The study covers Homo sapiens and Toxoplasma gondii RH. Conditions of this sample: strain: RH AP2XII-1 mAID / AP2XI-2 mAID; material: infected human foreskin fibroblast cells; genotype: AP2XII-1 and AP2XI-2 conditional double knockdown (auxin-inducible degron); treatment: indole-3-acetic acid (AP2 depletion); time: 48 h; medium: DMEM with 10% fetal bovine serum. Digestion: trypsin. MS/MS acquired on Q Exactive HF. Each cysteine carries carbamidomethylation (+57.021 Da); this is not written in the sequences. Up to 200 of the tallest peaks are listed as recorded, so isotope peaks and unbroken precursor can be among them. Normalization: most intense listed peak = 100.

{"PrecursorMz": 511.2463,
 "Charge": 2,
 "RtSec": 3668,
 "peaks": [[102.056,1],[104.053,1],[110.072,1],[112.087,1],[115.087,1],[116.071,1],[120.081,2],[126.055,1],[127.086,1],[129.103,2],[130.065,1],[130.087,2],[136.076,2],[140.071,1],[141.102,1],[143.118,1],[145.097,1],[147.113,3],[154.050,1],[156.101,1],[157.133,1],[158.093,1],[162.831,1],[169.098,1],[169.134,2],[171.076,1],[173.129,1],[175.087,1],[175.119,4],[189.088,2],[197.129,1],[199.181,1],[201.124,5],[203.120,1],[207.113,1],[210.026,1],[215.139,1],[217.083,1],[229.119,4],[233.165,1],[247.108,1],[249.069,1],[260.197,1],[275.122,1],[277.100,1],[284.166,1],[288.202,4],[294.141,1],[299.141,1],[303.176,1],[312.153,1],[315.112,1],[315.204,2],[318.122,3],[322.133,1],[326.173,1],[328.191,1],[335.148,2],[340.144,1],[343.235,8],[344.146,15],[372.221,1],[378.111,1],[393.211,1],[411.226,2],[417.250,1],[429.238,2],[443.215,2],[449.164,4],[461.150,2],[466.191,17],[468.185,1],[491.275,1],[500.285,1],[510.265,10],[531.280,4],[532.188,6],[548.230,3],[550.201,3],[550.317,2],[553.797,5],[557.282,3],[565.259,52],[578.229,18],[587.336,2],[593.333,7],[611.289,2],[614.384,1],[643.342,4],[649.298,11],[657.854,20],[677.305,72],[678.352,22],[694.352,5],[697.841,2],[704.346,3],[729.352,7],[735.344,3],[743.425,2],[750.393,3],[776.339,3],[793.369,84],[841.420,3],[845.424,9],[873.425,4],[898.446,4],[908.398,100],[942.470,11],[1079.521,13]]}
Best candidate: IDDIVMCR (confidence 0.99)
Monoisotopic mass: 1020.4732 Da; Mass error: +4.7 ppm; Explained intensity: 48%; Bonds covered: 7 of 7; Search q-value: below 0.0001
Ion assignments: 908.40 y7, 793.37 y6, 565.26 y4, 466.19 y3, 344.15 b3, 201.12 a2, 229.12 b2, 175.12 y1, 449.16 y3-NH3, 318.12 y2-NH3, 776.34 y6-NH3, 548.23 y4-NH3, 335.15 y2, 443.22 DDIV internal, 158.09 y1-NH3, 104.05 immonium M, 112.09 immonium R-NH3